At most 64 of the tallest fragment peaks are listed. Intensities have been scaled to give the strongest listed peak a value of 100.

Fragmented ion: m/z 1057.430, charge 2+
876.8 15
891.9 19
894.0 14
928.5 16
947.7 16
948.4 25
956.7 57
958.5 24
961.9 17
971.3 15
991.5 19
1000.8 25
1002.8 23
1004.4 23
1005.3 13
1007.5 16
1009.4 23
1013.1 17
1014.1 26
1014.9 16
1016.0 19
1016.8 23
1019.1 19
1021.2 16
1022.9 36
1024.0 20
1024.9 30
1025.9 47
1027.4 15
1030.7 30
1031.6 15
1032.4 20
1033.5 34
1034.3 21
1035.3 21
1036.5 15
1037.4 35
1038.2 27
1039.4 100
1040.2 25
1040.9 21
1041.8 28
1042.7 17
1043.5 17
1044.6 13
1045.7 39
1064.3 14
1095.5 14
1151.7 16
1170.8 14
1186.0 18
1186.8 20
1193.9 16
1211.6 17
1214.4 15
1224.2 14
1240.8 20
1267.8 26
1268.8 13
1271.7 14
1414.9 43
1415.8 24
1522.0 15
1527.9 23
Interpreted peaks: 876.8: y7, 956.7: y16++, 991.5: y8, 1267.8: y10, 1268.8: y10 M+1, 1414.9: y11, 1415.8: y11 M+1, 1527.9: y12
Plausible peptides: {"SDPESAIFM(ox)EDEEDDVNR": "90%"}
Formula: C85H128N22O39S
Intensity explained: 15%
Order not fixed by the main ion series: S1-D2, P3-A6, M9-E10, E12-R18

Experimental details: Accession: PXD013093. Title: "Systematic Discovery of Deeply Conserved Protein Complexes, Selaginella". Sample organism: Selaginella moellendorffii. Sample details: run type: fraction series; material: green tissue; extract: native protein extract, size exclusion chromatography; fraction: SEC fraction 20. Proteolytic enzyme: trypsin. Data were collected on Orbitrap Fusion Lumos. Fragment masses are of low resolution, good to about 0.5 m/z.